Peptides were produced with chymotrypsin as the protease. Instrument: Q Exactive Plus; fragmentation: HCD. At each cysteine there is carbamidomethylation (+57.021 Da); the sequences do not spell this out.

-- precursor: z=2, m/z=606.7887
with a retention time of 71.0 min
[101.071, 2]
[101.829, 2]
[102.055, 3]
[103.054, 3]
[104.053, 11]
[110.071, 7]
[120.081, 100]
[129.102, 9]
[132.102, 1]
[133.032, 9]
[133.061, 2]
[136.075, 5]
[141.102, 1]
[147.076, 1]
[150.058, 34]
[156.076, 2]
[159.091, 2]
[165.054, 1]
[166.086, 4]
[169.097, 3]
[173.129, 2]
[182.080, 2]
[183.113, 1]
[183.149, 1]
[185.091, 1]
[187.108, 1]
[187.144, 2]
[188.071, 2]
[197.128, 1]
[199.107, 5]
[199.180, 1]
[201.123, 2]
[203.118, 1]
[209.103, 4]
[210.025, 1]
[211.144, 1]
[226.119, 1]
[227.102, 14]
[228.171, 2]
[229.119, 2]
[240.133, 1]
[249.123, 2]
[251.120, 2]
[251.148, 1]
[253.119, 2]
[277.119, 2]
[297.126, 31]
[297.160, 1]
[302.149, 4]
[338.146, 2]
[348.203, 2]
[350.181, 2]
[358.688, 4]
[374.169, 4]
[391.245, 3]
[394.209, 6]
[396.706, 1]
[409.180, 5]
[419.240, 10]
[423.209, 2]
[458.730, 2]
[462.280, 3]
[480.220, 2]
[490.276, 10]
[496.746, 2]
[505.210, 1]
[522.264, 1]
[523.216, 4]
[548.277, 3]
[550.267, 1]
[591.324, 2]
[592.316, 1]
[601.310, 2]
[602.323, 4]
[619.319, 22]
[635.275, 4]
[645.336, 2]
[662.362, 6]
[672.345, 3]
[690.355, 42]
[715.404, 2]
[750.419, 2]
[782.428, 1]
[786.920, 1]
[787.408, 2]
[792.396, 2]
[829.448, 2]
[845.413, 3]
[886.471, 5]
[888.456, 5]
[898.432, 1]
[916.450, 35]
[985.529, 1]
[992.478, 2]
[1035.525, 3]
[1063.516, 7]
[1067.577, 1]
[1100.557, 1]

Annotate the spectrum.
150.058: y1 +M
297.126: y2 +F
523.216: y4 +PE
169.097: b2 +AP
419.240: b4 +IH
490.276: b5 +A
619.319: b6 +E
690.355: b7 +A
787.408: b8 +P
394.209: b8^2
916.450: b9 +E
458.730: b9^2
1063.516: b10 +F
505.210: y4-18
601.310: b6-18
672.345: b7-18
898.432: b9-18
141.102: a2
391.245: a4
462.280: a5
591.324: a6
662.362: a7
888.456: a9
1035.525: a10
183.149: int PI-28
199.107: int PE-28
209.103: int HA
211.144: int PI
227.102: int PE
249.123: int EF-28
251.148: int IH
277.119: int EF
338.146: int HAE
348.203: int PIH
374.169: int PEF
409.180: int HAEA
548.277: int PIHAE
102.055: immonium E
104.053: immonium M
110.071: immonium H
120.081: immonium F

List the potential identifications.
APIHAEAPEFM
Reliability: 0.99

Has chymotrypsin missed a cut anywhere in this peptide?
Yes; the enzyme missed 1, after F10.

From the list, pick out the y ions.
y1, y2 and y4.